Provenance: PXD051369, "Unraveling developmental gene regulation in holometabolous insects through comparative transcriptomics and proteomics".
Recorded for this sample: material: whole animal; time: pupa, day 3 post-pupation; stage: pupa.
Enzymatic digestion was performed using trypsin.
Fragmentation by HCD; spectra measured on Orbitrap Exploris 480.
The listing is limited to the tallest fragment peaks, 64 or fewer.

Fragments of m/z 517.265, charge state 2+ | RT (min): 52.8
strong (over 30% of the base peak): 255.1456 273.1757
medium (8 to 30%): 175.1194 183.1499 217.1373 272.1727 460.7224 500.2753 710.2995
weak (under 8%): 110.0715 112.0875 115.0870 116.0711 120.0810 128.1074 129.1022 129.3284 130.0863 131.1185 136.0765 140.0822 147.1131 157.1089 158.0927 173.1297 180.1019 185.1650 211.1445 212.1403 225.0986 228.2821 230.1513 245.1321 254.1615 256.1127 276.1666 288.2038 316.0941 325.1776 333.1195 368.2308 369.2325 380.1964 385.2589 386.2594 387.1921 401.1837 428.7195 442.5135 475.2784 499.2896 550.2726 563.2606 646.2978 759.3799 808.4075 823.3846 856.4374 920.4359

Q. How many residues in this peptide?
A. 8 residues long.

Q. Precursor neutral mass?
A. Using (m/z − 1.00728) × 2, the mass is 1032.515 Da.

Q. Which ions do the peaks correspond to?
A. y1 = 175.1194, y4 = 563.2606, y5 = 710.2995, y6 = 823.3846, y7 = 920.4359, y7(2+) = 460.7224, b2 = 211.1445, y1-H2O = 157.1089, y1-NH3 = 158.0927, y5-CH4SO = 646.2978, y6-CH4SO = 759.3799, y7-CH4SO = 856.4374, y7-CH4SO(2+) = 428.7195, a2 = 183.1499, immonium R-NH3 = 112.0875

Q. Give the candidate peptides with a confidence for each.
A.
  LPLM(+15.99)EC(+57.02)VR, firm

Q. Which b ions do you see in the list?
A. b2.

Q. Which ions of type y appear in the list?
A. y1, y4, y5, y6 and y7.

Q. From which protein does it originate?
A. ATP-dependent 6-phosphofructokinase (A0A8R2LUF1), residues 348 to 355 (not unique: other genes encoding it, 2).

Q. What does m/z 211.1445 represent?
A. The identity of the m/z 211.1445 peak is b2: the first 2 residues (LP), charge 1+.